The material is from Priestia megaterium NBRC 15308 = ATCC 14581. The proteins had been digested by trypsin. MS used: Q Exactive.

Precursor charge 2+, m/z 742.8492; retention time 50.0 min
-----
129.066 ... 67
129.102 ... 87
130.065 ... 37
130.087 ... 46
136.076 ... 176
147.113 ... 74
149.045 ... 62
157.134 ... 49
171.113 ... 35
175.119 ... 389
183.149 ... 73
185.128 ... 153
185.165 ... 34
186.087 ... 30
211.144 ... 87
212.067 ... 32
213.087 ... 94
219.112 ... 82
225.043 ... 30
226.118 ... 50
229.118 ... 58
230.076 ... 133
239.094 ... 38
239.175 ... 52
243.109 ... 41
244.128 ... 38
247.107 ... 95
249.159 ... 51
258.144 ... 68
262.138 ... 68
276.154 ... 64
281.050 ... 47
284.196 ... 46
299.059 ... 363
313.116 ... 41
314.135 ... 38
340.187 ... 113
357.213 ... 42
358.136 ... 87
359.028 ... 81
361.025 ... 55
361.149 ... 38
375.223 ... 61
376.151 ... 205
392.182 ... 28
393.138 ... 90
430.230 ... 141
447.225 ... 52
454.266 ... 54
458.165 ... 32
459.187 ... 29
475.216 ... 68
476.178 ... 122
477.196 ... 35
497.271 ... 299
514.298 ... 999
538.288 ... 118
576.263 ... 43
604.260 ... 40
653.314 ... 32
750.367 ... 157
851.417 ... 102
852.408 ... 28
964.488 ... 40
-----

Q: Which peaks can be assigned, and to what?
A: {"y1 +K": 147.113, "y2 +E": 276.154, "y3 +V": 375.223, "y4 +Y": 538.288, "y5 +D": 653.314, "y6 +P": 750.367, "y7 +T": 851.417, "b2 +GA": 129.066, "b3 +N": 243.109, "b4 +D": 358.136, "y1-H2O": 129.102, "y1-NH3": 130.087, "y2-H2O": 258.144, "y3-H2O": 357.213, "imm. Y": 136.076}

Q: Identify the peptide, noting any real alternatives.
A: GANDYITPDYVEK (prob. 99%)

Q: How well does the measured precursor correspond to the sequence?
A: The calculated value is m/z 742.8488, and the resulting error is +0.5 ppm.

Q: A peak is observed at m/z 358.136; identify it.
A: m/z 358.136 represents b4, namely the first 4 residues (GAND), charge 1+.